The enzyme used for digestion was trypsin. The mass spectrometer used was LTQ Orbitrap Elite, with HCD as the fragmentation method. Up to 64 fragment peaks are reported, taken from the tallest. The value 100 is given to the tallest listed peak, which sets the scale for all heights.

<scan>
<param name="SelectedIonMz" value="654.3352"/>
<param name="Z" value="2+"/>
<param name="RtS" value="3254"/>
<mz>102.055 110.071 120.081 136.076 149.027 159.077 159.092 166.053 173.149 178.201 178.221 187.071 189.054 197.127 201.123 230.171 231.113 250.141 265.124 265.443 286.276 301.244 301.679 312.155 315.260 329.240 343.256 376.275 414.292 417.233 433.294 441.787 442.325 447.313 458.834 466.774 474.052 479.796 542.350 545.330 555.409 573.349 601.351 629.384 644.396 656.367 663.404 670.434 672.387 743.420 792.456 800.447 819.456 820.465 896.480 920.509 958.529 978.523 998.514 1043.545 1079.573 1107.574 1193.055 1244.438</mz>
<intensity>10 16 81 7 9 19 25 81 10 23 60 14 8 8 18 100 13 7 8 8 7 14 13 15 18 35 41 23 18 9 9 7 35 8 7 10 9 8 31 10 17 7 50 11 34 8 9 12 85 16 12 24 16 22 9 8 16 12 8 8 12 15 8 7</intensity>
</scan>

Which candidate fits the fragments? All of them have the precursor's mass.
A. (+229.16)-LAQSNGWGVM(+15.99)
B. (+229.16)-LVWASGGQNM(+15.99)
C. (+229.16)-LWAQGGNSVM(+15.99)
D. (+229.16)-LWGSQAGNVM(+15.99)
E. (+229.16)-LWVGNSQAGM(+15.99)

Candidate A.

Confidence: confident, 99%
Peak identities:
y1-CH4SO 102.055
Imm-W 159.092
y1 166.053
y2-CH4SO 201.123
tag ion 230.171
y2 265.124
a1 315.260
b1 343.256
b2 414.292
b3 542.350
b4 629.384
b5 743.420
b6 800.447
b8 1043.545